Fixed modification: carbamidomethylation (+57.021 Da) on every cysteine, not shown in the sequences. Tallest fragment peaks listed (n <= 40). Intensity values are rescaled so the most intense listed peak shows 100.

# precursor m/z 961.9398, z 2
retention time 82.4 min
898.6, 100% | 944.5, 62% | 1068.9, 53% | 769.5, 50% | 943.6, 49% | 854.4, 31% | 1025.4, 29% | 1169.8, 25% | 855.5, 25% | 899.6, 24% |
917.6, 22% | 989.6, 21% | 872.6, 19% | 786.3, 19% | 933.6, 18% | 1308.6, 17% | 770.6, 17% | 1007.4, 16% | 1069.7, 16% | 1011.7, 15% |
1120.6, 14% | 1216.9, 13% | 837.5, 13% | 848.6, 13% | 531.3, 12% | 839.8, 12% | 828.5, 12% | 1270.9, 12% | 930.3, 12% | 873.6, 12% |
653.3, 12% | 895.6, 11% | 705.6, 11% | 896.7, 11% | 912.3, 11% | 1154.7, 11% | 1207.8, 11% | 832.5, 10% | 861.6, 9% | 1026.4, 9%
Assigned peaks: b5+ = 653.3; y7+ = 769.5; y7+ isotope = 770.6; b7-H2O+ = 837.5; y8+ = 898.6; y8+ isotope = 899.6; b8+ = 912.3; b9-H2O+ = 1007.4; y9+ = 1011.7; b9+ = 1025.4; b9+ isotope = 1026.4; y10+ = 1068.9; y10+ isotope = 1069.7; y11+ = 1169.8; y12+ = 1270.9
Assignment: MMDCDTTGIEPDIALIK
Certainty: 90%
Other candidates: none in contention
Mods: only the fixed ones | Molecular formula: C80H135N19O29S3 | Calculated mass: 1921.8835 Da | Mass error: -9.6 ppm | Bond coverage: 6 of 16 | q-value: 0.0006 | Protein's organism: Myxococcus xanthus | Neutral mass: 1921.865 Da | Order not shown by the fragments: M1-D5, P11-K17

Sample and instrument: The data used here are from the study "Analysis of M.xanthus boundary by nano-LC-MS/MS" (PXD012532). Sample species: Myxococcus xanthus DK 1622. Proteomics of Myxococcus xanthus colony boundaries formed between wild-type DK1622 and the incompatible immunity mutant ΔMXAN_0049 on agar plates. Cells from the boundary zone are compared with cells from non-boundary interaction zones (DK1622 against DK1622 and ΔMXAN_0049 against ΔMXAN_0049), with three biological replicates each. Sample details: strain: DK1622; material: colony cells from interaction zone; medium: CTT agar (1.5%); pairing: wild type with wild type (non-boundary); genotype: wild type. Protease used: trypsin. Note that the data were acquired on LTQ Orbitrap Velos with CID fragmentation. Fragments were measured at unit resolution, so match them within 0.5 m/z.